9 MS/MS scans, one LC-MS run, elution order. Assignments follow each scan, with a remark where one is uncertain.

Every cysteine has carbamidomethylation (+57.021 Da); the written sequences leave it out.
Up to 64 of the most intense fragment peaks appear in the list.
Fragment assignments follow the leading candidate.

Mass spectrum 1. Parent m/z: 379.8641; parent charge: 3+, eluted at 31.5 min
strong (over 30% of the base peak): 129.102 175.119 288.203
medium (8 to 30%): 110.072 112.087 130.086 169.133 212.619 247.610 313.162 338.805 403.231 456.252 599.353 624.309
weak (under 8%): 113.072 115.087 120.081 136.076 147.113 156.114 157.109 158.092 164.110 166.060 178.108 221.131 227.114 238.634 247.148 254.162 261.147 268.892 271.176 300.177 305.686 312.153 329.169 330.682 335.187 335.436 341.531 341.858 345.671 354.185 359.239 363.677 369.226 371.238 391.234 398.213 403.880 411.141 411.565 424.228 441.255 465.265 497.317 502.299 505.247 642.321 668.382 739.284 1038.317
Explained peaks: 175.119: y1 +R, 288.203: y2 +L, 403.231: y3 +D, 502.299: y4 +V, 599.353: y5 +P, 300.177: y5^2, 505.247: y8^2 +SRS(+79.97), 157.109: y1-H2O, 158.092: y1-NH3, 271.176: y2-NH3, 456.252: y8-H3PO4^2, 178.108: b3-NH3^2, 441.255: b4-H3PO4, 221.131: b4-H3PO4^2, 411.141: internal SRS(+79.97), 112.087: immonium R-NH3
Hits:
#1 KSRS(+79.97)PVDLR, 90%
#2 KS(+79.97)RSPVDLR, 10%
The fragments leave the site open.
Calculated monoisotopic mass: 1136.5703 Da
Bond coverage: 6 of 8
Source protein: Serine/threonine-protein kinase PRP4 homolog (PRP4K, Q13523)
Residues: 291-299
Protein's organism: Homo sapiens

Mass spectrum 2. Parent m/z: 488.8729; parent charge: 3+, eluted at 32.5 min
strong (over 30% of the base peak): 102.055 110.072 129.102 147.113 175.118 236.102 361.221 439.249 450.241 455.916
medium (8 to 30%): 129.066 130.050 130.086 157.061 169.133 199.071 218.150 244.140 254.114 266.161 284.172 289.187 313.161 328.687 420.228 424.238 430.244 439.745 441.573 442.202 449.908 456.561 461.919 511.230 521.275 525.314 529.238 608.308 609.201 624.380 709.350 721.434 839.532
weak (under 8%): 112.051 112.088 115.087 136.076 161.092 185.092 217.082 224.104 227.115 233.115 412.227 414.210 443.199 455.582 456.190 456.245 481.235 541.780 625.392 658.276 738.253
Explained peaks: 147.113: y1 +K, 218.150: y2 +A, 289.187: y3 +A, 420.228: y4 +M, 521.275: y5 +T, 608.308: y6 +S, 709.350: y7 +T, 244.140: b2 +SR, 129.102: y1-H2O, 130.086: y1-NH3, 227.115: b2-NH3, 313.161: b3-H3PO4, 442.202: b4-H3PO4, 529.238: b5-H3PO4, 609.201: b5-H2O, 658.276: b6-H3PO4, 102.055: immonium E, 112.088: immonium R-NH3
Hits:
#1 SRS(+79.97)ESETSTMAAK, 90%
Calculated monoisotopic mass: 1463.5963 Da
Bond coverage: 8 of 12
Source protein: Protein ARK2N (ARK2N, Q96B23)
Residues: 143-155
Protein's organism: Homo sapiens

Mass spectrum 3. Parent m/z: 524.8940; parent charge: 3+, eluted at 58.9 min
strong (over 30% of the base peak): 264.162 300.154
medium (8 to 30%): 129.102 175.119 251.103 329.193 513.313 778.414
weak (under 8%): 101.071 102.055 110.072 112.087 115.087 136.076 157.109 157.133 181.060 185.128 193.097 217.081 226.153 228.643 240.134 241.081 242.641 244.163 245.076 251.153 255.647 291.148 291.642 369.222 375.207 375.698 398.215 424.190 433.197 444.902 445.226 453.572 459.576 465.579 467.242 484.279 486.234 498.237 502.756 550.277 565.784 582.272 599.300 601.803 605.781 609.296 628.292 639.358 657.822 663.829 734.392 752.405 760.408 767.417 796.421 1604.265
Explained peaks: 175.119: y1 +R, 329.193: y3 +PG, 157.109: b2^2 +RR, 484.279: b4 +GN, 242.641: b4^2, 599.300: b5 +D, 300.154: b5^2, 398.215: y4-H3PO4, 467.242: b4-NH3, 582.272: b5-NH3, 291.148: b5-H2O^2, 291.642: b5-NH3^2, 112.087: immonium R-NH3
Hits:
#1 RRGNDPLTS(+79.97)S(+79.97)PGR, 70%
#2 RRGNDPLT(+79.97)SS(+79.97)PGR, 25%
The fragments leave the site open.
Source protein: DNA replication licensing factor MCM2 (MCM2, P49736)
Residues: 18-30
Protein's organism: Homo sapiens

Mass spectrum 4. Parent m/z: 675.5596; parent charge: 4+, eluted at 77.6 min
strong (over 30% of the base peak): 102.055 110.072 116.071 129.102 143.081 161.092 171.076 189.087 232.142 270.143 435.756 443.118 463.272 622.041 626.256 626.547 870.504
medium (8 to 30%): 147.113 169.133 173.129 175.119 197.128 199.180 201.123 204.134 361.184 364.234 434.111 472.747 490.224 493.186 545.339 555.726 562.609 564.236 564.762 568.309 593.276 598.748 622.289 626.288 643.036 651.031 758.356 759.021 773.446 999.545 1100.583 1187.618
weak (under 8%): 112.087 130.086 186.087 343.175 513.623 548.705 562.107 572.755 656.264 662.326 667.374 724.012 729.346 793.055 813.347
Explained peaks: 147.113: y1 +K, 204.134: y2 +G, 545.339: y5 +NKV, 773.446: y7 +VE, 870.504: y8 +P, 435.756: y8^2, 999.545: y9 +E, 1100.583: y10 +T, 1187.618: y11 +S, 189.087: b2 +ST, 129.102: y1-H2O, 130.086: y1-NH3, 171.076: b2-H2O, 270.143: b3-H2O, 161.092: a2, 568.309: internal PVENK, 667.374: internal PVENKV, 102.055: immonium E, 112.087: immonium R-NH3
Hits:
#1 STVTGERQS(+79.97)GDGQESTEPVENKVGK, 60%
#2 STVTGERQSGDGQES(+79.97)TEPVENKVGK, 10%
#3 STVT(+79.97)GERQSGDGQESTEPVENKVGK, 10%
#4 something unlisted, 20%
The fragments leave the site open.
Source protein: Protein CASC3 (CASC3, O15234)
Residues: 140-164
Protein's organism: Homo sapiens

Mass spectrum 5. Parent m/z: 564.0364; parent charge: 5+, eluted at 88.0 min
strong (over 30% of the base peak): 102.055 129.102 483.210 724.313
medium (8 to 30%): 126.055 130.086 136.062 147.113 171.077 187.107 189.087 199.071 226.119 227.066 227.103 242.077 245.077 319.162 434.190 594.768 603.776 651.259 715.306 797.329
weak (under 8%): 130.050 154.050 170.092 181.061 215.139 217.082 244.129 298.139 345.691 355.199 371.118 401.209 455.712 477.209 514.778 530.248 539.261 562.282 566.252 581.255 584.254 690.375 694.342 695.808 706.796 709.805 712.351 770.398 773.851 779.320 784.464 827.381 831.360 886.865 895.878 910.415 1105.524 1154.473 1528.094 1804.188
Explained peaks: 147.113: y1 +K, 319.162: y3 +GD, 434.190: y4 +D, 562.282: y5 +K, 690.375: y6 +K, 345.691: y6^2, 539.261: y9^2 +EEE, 603.776: y10^2 +E, 217.082: b2 +ES, 129.102: y1-H2O, 130.086: y1-NH3, 244.129: y2-H2O, 401.209: y7-H2O^2, 530.248: y9-H2O^2, 594.768: y10-H2O^2, 695.808: y12-H3PO4^2, 724.313: y13-H3PO4^2, 773.851: y14-H3PO4^2, 831.360: y15-H3PO4^2, 895.878: y16-H3PO4^2, 199.071: b2-H2O, 797.329: b7-H2O, 910.415: b8-H2O, 455.712: b8-H2O^2, 1154.473: b10-H2O, 102.055: a1, 189.087: a2, 227.066: internal ED-H2O, 227.103: internal PE, 245.077: internal ED, 355.199: internal KPE, 584.254: internal PEIED
Hits:
#1 ESEDKPEIEDVGS(+79.97)DEEEEKKDGDK, 99%
Calculated monoisotopic mass: 2815.1444 Da
Bond coverage: 8 of 23
Source protein: Heat shock protein HSP 90-alpha (HSP90AA1, P07900)
Residues: 251-274
Protein's organism: Homo sapiens

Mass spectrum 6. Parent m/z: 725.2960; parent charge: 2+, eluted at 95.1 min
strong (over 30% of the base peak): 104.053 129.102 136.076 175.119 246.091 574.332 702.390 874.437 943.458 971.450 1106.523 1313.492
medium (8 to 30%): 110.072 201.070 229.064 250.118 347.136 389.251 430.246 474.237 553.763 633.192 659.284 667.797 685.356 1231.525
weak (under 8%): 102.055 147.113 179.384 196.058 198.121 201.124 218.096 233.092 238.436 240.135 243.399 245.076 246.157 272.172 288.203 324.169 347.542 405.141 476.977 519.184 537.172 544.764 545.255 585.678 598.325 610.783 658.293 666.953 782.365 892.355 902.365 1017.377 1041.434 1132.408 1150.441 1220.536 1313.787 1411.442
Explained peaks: 175.119: y1 +R, 288.203: y2 +I, 389.251: y3 +T, 574.332: y5 +GQ, 702.390: y6 +Q, 874.437: y8 +GD, 1041.434: y9 +S(+79.97), 246.091: b2 +MN, 685.356: y6-NH3, 943.458: y9-H3PO4, 1106.523: y10-H3PO4, 553.763: y10-H3PO4^2, 610.783: y11-H3PO4^2, 229.064: b2-NH3, 218.096: a2, 104.053: immonium M, 136.076: immonium Y
Hits:
#1 MNYS(+79.97)GDQGQTIR, 99%
Calculated monoisotopic mass: 1448.5755 Da
Bond coverage: 8 of 11
Source protein: E3 ubiquitin-protein ligase UBR4 (UBR4, Q5T4S7)
Residues: 1875-1886
Protein's organism: Homo sapiens

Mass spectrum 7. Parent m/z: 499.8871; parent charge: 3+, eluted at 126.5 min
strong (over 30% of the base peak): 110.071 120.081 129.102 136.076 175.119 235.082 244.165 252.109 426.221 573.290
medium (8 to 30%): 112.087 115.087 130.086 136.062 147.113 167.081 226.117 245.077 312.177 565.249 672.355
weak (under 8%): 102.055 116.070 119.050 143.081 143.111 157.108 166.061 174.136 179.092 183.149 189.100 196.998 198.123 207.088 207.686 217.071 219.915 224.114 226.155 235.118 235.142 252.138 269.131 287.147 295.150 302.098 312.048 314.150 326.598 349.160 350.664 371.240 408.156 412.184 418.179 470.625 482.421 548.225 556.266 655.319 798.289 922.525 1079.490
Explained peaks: 175.119: y1 +R, 312.177: y2 +H, 426.221: y3 +N, 573.290: y4 +F, 287.147: y4^2, 672.355: y5 +V, 252.109: b2 +NH, 349.160: b3 +P, 157.108: y1-H2O, 295.150: y2-NH3, 556.266: y4-NH3, 235.082: b2-NH3, 418.179: b4-H3PO4, 565.249: b5-H3PO4, 224.114: a2, 235.118: internal HP, 110.071: immonium H, 112.087: immonium R-NH3, 120.081: immonium F, 136.076: immonium Y
Hits:
#1 NHPS(+79.97)FYVFNHR, 90%
#2 NHPSFY(+79.97)VFNHR, 5%
The fragments leave the site open.
Calculated monoisotopic mass: 1496.6350 Da
Bond coverage: 7 of 10
Source protein: ER membrane protein complex subunit 5 (MMGT1, Q8N4V1)
Residues: 86-96
Protein's organism: Homo sapiens

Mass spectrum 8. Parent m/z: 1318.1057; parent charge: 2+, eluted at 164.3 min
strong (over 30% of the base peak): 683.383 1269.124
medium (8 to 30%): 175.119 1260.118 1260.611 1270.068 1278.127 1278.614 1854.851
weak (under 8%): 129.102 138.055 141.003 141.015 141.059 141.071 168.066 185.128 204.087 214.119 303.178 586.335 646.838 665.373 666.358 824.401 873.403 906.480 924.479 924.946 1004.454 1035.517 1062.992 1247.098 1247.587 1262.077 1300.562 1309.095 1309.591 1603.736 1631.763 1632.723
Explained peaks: 175.119: y1 +R, 303.178: y2 +Q, 586.335: y5 +PSV, 683.383: y6 +P, 1004.454: y9 +PGS(+79.97), 873.403: y15^2, 185.128: b2 +AL, 1631.763: b14, 665.373: y6-H2O, 666.358: y6-NH3, 906.480: y9-H3PO4, 1035.517: y10-H3PO4, 646.838: y12-H3PO4^2, 824.401: y15-H3PO4^2, 924.946: y17-H3PO4^2, 1062.992: y19-H3PO4^2, 1854.851: b17-H3PO4, 1269.124: precursor-H3PO4^2, 1309.095: precursor-H2O^2, 1309.591: precursor-NH3^2
Hits:
#1 ALVEFESNPEETREPGS(+79.97)PPSVQR, 99%
Calculated monoisotopic mass: 2634.1963 Da
Bond coverage: 7 of 22
Source protein: Coiled-coil domain-containing protein 86 (CCDC86, Q9H6F5)
Residues: 31-53
Protein's organism: Homo sapiens

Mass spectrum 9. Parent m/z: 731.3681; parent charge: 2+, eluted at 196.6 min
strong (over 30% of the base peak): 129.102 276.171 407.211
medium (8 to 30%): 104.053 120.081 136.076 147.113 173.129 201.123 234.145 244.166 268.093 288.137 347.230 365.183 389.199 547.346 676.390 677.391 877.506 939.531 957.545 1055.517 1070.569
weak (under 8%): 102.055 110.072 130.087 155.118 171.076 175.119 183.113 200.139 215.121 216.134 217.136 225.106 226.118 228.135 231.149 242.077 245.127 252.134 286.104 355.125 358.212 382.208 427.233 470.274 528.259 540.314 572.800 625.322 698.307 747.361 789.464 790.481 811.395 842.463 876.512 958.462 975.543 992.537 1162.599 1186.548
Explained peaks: 147.113: y1 +K, 244.166: y2 +P, 698.307: y6, 811.395: y7 +L, 958.462: y8 +F, 1055.517: y9 +P, 528.259: y9^2, 1186.548: y10 +M, 276.171: b2 +FK, 407.211: b3 +M, 129.102: y1-H2O, 130.087: y1-NH3, 957.545: y9-H3PO4, 389.199: b3-H2O, 358.212: internal PFL, 104.053: immonium M, 120.081: immonium F
Hits:
#1 FKMPFLSISS(+79.97)PK, 40%
#2 FKMPFLSIS(+79.97)SPK, 30%
#3 FKMPFLS(+79.97)ISSPK, 25%
The fragments leave the site open.
Source protein: Neuroblast differentiation-associated protein AHNAK (AHNAK, Q09666)
Residues: 3403-3414
Protein's organism: Homo sapiens

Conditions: Sample source (organism): Homo sapiens. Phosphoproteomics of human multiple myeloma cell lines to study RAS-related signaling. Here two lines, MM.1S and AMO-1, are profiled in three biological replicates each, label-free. The proteins underwent trypsin digestion. Instrument: Q Exactive Plus, HCD.